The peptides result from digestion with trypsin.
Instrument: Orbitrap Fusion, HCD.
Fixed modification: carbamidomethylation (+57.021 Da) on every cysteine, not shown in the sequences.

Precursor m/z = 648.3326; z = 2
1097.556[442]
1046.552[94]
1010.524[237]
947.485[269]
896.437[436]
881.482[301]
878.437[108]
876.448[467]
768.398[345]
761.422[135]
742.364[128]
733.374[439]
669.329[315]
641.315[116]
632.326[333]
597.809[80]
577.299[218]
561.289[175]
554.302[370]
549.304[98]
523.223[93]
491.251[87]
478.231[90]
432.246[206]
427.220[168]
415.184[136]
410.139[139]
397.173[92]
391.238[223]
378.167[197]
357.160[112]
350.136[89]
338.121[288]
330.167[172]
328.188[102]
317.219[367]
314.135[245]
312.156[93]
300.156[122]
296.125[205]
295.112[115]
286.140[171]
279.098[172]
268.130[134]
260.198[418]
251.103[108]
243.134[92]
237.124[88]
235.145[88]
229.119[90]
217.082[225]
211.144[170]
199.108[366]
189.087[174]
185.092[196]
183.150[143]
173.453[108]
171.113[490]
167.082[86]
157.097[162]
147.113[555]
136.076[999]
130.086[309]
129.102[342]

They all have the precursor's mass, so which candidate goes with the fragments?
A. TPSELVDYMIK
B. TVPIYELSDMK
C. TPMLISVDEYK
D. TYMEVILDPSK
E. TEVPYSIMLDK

Answer: A
Matched b and y ion counts: 14 for A, 2 for B, 5 for C, 2 for D and 4 for E.

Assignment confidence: firm
Peak identities: 129.102 [y(1)-H2O], 130.086 [y(1)-NH3], 136.076 [Y immonium], 147.113 [y(1)], 157.097 [internal PS-CO], 167.082 [internal PS-H2O], 171.113 [a(2)], 185.092 [internal PS], 189.087 [internal SE-CO], 199.108 [b(2)], 217.082 [internal SE], 243.134 [internal EL], 251.103 [internal DY-CO], 260.198 [y(2)], 268.130 [b(3)-H2O], 279.098 [internal DY], 286.140 [b(3)], 295.112 [internal YM], 296.125 [internal PSE-H2O], 312.156 [internal SEL-H2O], 314.135 [internal PSE], 328.188 [internal LVD], 330.167 [internal SEL], 378.167 [internal VDY], 391.238 [y(3)], 397.173 [b(4)-H2O], 410.139 [internal DYM], 415.184 [b(4)], 427.220 [internal PSEL], 491.251 [internal LVDY], 523.223 [internal DYMI], 554.302 [y(4)], 597.809 [y(10)++], 641.315 [internal PSELVD], 669.329 [y(5)], 742.364 [b(7)], 768.398 [y(6)], 881.482 [y(7)], 1010.524 [y(8)], 1097.556 [y(9)]
Looks chimeric with: KGEYVALDAVYTAEDGLK/3 at m/z 648.00, with 317.219 [y(3)], 432.246 [y(4)], 478.231 [b(4)], 561.289 [y(5)], 577.299 [b(5)], 632.326 [y(6)], 733.374 [y(7)], 761.422 [b(7)], 876.448 [b(8)], 896.437 [y(8)], 947.485 [b(9)], 1046.552 [b(10)]